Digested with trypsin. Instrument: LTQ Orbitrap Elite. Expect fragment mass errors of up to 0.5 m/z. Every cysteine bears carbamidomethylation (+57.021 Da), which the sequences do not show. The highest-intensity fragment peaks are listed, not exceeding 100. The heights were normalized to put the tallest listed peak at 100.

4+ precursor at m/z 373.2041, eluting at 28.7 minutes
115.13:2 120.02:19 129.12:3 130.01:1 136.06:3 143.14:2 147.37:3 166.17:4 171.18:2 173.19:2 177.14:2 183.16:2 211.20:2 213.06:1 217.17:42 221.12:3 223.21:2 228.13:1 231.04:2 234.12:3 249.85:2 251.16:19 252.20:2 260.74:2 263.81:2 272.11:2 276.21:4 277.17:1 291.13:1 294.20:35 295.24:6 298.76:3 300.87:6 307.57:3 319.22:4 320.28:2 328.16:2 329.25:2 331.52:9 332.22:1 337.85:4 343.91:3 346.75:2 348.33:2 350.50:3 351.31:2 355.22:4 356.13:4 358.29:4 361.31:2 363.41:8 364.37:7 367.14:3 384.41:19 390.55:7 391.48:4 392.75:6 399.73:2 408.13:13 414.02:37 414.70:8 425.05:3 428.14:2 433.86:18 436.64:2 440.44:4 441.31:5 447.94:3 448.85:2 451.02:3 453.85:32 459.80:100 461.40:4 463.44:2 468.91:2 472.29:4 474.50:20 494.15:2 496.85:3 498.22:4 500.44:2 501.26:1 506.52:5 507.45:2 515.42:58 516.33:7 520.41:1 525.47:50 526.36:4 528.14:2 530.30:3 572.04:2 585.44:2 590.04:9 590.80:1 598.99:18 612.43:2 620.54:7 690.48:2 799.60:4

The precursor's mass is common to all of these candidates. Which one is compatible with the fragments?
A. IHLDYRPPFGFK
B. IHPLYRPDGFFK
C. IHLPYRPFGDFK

Selected: B, IHPLYRPDGFFK.

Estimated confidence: secure
What each peak is:
  120.02 imm(F)
  136.06 imm(Y)
  223.21 a2
  251.16 b2
  294.20 y2
  331.52 b8+++
  348.33 b3
  408.13 y10-H2O+++
  414.02 y10+++
  433.86 y7++
  441.31 y3
  459.80 y11+++
  461.40 b4
  498.22 y4
  515.42 y8++
  525.47 b9++
  590.04 b10-H2O++
  598.99 b10++